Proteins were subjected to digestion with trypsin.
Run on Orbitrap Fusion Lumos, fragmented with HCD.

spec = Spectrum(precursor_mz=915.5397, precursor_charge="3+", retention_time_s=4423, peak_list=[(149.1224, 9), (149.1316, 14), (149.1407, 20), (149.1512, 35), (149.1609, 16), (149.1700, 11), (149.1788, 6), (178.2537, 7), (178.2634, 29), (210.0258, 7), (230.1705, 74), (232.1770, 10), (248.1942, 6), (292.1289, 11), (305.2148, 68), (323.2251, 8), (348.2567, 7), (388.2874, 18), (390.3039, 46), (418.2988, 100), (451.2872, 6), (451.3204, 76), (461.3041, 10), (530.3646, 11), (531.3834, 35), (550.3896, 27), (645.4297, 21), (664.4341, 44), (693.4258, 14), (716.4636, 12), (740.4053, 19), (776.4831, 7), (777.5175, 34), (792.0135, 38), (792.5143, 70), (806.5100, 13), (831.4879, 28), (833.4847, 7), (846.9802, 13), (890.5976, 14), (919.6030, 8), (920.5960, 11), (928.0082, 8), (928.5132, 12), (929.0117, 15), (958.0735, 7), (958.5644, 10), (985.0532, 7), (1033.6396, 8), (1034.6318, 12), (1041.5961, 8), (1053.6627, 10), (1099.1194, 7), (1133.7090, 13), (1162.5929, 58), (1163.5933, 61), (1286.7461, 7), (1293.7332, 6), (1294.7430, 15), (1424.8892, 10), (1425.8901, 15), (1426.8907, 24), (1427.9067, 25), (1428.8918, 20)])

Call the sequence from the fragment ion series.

The precursor appears at m/z 915.5397 with charge 3+; its neutral mass is 2743.597 Da.

y series, C-terminal residue first, counted from water plus a proton (19.018):
y1 451.3204: +432.3026 = K(+304.21)
y2 550.3896: +99.0692 = V
y3 664.4341: +114.0445 = N
y4 777.5175: +113.0834 = L/I
y5 890.5976: +113.0801 = L/I
y6 1053.6627: +163.0651 = Y
Gap from the last y ion to MH+: 1690.94 = residues not identified by this step

b series read N-terminus first; origin at a proton (1.007):
b1 418.2988: +417.2915 = L/I with the terminal +304.21
b2 531.3834: +113.0846 = L/I
b3 645.4297: +114.0463 = N
b4 716.4636: +71.0339 = A
b5 831.4879: +115.0243 = D
b(n) 1162.5929: +331.1050 = residues not identified by this step

Between the cleavages of b 1162.5929 and y 1053.6627, by the precursor mass: 529.36 = maybe K(+304.21) + P; order not shown

Together the steps give (tmtpro)-LLNAD<331.1050><529.36>YLLNVK(tmtpro), with each open stretch written as its mass. L = Leu or Ile.

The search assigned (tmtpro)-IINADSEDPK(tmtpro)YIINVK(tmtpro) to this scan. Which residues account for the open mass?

331.1050 = SED (calculated 331.102)
529.36 = PK(tmtpro) (calculated 529.355)
Peptide mass: 2743.594 Da (calculated).

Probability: 0.99
Assignments: 305.2148 whole tag; 390.3039 a1; 418.2988 b1; 451.3204 y1; 530.3646 internal-PK(tmtpro); 531.3834 b2; 550.3896 y2; 645.4297 b3; 664.4341 y3; 693.4258 internal-PK(tmtpro)Y; 716.4636 b4; 777.5175 y4; 792.0135 y8 2+; 792.5143 y8 2+ isotope; 806.5100 internal-PK(tmtpro)YI; 831.4879 b5; 890.5976 y5; 928.0082 b11 2+; 928.5132 b11 2+ isotope; 929.0117 b11 2+ 2nd isotope; 1033.6396 internal-PK(tmtpro)YIIN; 1041.5961 y13-H2O 2+; 1053.6627 y6; 1162.5929 b8; 1163.5933 b8 isotope